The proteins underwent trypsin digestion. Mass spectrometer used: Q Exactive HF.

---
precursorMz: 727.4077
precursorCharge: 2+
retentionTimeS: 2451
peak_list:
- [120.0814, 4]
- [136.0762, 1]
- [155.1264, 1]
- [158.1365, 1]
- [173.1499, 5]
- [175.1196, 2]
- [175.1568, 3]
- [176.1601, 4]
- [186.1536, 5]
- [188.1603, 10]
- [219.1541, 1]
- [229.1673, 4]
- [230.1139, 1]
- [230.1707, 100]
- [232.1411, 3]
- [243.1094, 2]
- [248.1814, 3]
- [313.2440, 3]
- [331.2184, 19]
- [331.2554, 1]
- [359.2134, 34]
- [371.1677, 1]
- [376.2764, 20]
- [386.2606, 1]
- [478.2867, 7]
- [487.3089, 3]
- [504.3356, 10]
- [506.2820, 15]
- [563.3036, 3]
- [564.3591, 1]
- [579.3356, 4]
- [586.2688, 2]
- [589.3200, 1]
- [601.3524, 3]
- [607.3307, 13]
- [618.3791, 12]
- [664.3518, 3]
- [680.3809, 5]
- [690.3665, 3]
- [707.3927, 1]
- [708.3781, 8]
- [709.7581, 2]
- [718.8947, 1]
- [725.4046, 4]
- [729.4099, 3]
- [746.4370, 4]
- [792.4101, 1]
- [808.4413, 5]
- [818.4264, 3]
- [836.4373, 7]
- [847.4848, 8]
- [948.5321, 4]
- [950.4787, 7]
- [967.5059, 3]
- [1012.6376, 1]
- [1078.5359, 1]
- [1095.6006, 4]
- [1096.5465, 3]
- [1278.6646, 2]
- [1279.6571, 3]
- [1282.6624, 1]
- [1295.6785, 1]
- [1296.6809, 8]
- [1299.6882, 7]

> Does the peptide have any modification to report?
Reportable modification: yes; a TMT 6/10/11-plex tag on the N-terminus and a TMT 6/10/11-plex tag on K8.

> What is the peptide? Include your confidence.
1. (+229.16)-EFTTQNQK(+229.16) (0.99)

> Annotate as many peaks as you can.
230.1707 cleaved tag
359.2134 b1
376.2764 y1
331.2184 a1
506.2820 b2
607.3307 b3
618.3791 y3
504.3356 y2
708.3781 b4
847.4848 y5
836.4373 b5
478.2867 a2
950.4787 b6
680.3809 a4
808.4413 a5
1095.6006 y7
948.5321 y6
746.4370 y4
579.3356 a3
120.0814 immonium F
729.4099 y4-17
818.4264 b5-18
601.3524 y3-17
690.3665 b4-18
487.3089 y2-17
243.1094 QN internal
1078.5359 b7
589.3200 b3-18
230.1139 TQ internal
718.8947 precursor-17(2+)
371.1677 QNQ internal

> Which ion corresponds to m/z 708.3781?
m/z 708.3781 is identified as b4, representing the first 4 residues (EFTT), charge 1+.